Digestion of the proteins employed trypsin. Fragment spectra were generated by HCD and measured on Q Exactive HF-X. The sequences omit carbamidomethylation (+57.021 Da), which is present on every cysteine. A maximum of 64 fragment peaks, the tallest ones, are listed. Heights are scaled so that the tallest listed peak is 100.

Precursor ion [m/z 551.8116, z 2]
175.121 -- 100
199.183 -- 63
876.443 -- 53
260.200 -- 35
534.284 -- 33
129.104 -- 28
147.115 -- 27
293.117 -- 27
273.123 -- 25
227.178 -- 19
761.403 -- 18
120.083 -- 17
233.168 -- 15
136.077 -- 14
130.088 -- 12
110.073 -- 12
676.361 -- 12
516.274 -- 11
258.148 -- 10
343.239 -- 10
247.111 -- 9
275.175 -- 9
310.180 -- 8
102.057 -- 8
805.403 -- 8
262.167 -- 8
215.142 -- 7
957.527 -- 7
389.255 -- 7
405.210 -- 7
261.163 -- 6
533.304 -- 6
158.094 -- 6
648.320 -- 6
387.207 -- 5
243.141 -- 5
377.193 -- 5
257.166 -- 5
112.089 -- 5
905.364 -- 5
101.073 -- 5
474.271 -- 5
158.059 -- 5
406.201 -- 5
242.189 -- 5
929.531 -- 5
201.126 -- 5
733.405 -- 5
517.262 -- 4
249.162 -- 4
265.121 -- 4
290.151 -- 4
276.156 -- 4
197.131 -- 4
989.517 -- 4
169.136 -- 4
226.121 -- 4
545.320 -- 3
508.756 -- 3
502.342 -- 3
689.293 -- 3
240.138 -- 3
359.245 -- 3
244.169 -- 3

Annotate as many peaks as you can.
199.18 → a2
876.44 → y8
129.10 → y1-H2O
147.12 → y1
227.18 → b2
130.09 → y1-NH3
676.36 → y6
258.15 → y2-H2O
102.06 → E immonium
805.40 → y7
276.16 → y2
989.52 → y9

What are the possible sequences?
LIAEGTIEEK, probability 99%

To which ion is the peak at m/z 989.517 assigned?
m/z 989.517 represents y9, namely the last 9 residues (IAEGTIEEK), charge 1+.

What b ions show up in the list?
b2.

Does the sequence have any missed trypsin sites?
Count: 0.